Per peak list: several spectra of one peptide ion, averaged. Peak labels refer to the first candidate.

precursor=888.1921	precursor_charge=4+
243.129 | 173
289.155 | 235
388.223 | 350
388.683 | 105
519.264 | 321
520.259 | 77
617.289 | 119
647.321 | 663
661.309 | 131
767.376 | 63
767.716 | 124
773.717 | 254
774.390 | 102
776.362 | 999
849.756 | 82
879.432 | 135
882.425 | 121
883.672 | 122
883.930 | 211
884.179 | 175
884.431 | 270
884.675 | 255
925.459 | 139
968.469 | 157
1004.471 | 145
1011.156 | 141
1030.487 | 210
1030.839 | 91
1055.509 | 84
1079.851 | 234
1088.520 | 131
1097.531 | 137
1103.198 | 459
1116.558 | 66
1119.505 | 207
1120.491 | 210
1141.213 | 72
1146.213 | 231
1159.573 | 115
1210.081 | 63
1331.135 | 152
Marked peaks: 243.129 (b2) | 289.155 (y2) | 388.223 (y3) | 388.683 (y6^2+) | 519.264 (y4) | 520.259 (y4 M+1) | 647.321 (y5) | 661.309 (b6) | 774.390 (b7) | 776.362 (y6) | 883.672 (parent-H2O^4+) | 883.930 (parent-NH3^4+) | 884.179 (parent-NH3^4+ M+1) | 884.431 (parent-NH3^4+ M+2) | 884.675 (parent-NH3^4+ M+3) | 925.459 (b25^3+) | 968.469 (b26^3+) | 1004.471 (y8) | 1011.156 (b27^3+) | 1030.487 (y27^3+) | 1030.839 (y27^3+ M+1) | 1103.198 (y29^3+) | 1119.505 (y9) | 1120.491 (y9 M+1) | 1146.213 (y30^3+) | 1159.573 (b21^2+) | 1331.135 (b24^2+)
Interpretation: IEAFEALLGQHVLANHIDQMSIDDIEQMVNR
Reliability: 90%
Competing matches: nothing close
Theoretical neutral mass: 3548.7392 Da
Share of listed intensity explained: 79%
Cleavages seen: 14 of 30
Protein: DNA replication licensing factor MCM3 homolog 2 (ROA2, Q9SX04)
Protein positions: 704-734
Residues whose order the peaks leave open: A3-F4, E5-A6, L8-S21, N30-R31

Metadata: Biological source: Zea mays. Precursors were fragmented using CID.